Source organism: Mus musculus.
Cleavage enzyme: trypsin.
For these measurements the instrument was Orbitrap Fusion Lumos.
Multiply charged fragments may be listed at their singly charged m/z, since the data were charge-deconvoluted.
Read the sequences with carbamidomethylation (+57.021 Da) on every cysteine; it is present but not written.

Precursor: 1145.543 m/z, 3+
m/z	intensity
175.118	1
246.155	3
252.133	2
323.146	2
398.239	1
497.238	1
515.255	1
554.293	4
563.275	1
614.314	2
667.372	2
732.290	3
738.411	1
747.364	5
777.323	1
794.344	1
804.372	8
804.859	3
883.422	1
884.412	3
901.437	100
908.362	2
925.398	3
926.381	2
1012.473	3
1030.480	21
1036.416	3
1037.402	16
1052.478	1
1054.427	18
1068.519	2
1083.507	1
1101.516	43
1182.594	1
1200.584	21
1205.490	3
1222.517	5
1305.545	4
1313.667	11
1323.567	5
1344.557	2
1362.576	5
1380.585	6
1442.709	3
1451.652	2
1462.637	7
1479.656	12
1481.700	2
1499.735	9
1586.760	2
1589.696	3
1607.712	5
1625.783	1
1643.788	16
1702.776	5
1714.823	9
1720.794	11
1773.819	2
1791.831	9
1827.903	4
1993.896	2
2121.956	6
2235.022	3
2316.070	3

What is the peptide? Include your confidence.
QGHPSTGEMEPATGVQLAGSGELVAEPGPSSTEAR, 99%

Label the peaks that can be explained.
mz,ion
175.118,y1+
246.155,y2+
252.133,internal-PGP
323.146,b3+
398.239,internal-GVQL
554.293,internal-PATGVQ
563.275,y5+
747.364,y7+
777.323,b8-NH3+
794.344,b8+
883.422,y9-H2O+
884.412,y9-NH3+
901.437,y9+
908.362,b9-NH3+
1012.473,y10-H2O+
1030.480,y10+
1036.416,b10-H2O+
1037.402,b10-NH3+
1052.478,b22-H2O++
1054.427,b10+
1083.507,y11-H2O+
1101.516,y11+
1200.584,y12+
1205.490,b12-NH3+
1222.517,b12+
1305.545,b13-H2O+
1313.667,y13+
1323.567,b13+
1362.576,b14-H2O+
1380.585,b14+
1442.709,y14+
1451.652,a15+
1462.637,b15-NH3+
1479.656,b15+
1499.735,y15+
1586.760,y16+
1589.696,b16-H2O+
1607.712,b16+
1625.783,y17-H2O+
1643.788,y17+
1702.776,b17-H2O+
1714.823,y18+
1720.794,b17+
1773.819,b18-H2O+
1791.831,b18+
1827.903,y19+
2121.956,b22+
2235.022,b23+

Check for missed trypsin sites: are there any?
Count: 0.

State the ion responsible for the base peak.
The ion observed at m/z 901.437 is y9+. It represents the last 9 residues (PGPSSTEAR), charge 1+.

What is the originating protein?
Scm polycomb group protein like 2 (Scml2, B1AVB2), residues 20 to 54.

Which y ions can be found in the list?
y1, y2, y5, y7, y9, y10, y11, y12, y13, y14, y15, y16, y17, y18 and y19.